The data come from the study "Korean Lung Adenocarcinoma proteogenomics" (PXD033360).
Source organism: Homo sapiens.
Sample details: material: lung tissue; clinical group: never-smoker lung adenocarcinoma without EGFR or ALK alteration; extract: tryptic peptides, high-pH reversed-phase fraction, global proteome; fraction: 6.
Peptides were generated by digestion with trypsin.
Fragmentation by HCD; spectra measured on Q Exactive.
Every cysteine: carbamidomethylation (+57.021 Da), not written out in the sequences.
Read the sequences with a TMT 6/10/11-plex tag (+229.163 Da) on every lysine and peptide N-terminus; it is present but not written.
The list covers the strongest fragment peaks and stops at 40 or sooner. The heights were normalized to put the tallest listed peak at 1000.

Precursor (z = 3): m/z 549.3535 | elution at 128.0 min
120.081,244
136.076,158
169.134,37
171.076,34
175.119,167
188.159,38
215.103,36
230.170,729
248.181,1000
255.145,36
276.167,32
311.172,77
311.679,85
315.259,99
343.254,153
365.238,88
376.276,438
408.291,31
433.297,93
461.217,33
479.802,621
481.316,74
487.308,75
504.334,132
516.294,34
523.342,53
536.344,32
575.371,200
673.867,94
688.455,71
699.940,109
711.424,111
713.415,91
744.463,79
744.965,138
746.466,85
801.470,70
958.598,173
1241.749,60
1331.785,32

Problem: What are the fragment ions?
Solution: y1 +K = 376.28, y2 +Q = 504.33, y3 +A = 575.37, y4 +L = 688.46, b1 +L = 343.25, b4 +KEE = 958.60, b4^2+ = 479.80, b5^2+ +L = 536.34, y2-NH3 = 487.31, a1 = 315.26, whole tag = 230.17

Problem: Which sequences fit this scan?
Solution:
- LKEELAQK: almost certain, 99%

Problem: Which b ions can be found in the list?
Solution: b1, b4 and b5.

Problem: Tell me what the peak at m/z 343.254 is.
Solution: It is b1 at m/z 343.254: the first residue (L), charge 1+.

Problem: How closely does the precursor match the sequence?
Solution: The theoretical value, m/z 549.3534, yields a relative error of +0.2 ppm.

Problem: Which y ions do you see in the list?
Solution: y1, y2, y3 and y4.